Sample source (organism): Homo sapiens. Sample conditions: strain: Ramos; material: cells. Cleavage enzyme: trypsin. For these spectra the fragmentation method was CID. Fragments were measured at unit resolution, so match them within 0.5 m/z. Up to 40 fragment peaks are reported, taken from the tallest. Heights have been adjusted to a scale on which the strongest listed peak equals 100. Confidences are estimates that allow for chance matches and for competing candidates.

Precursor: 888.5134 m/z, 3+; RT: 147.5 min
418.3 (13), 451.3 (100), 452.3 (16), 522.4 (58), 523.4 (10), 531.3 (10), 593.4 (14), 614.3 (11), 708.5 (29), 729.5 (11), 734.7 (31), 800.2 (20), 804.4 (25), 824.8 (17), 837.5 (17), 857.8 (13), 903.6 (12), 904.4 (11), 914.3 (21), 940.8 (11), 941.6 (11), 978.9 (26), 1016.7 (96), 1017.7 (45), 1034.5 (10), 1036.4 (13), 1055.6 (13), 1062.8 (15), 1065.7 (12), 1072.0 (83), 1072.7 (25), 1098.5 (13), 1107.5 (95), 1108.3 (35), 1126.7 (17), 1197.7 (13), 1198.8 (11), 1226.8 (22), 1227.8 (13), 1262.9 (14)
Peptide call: [TMTpro]-ILNNSGLPITSAIDLEDAAK[TMTpro] (confident)
PTMs: a TMTpro tag on the N-terminus and a TMTpro tag on K20
Calculated monoisotopic mass: 2662.5038 Da
Share of listed intensity explained: 78%
Backbone bonds with an ion: 12 of 19
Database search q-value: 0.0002
Species: Homo sapiens
Precursor neutral mass: 2662.518 Da
Stretches of unproven order: N3-G6, P8-I9, T10-I13
Peaks accounted for:
  418.3 b1
  451.3 y1
  452.3 y1 isotope
  522.4 y2
  523.4 y2 isotope
  531.3 b2
  593.4 y3
  708.5 y4
  734.7 b12-H2O^2
  800.2 b13^2
  824.8 y13^2
  837.5 y5
  857.8 b14^2
  903.6 b6
  914.3 b15^2
  978.9 b16^2
  1016.7 b7
  1017.7 b7 isotope
  1036.4 b17^2
  1062.8 b18-H2O^2
  1065.7 y7
  1072.0 b18^2
  1107.5 b19^2
  1226.8 b9
  1227.8 b9 isotope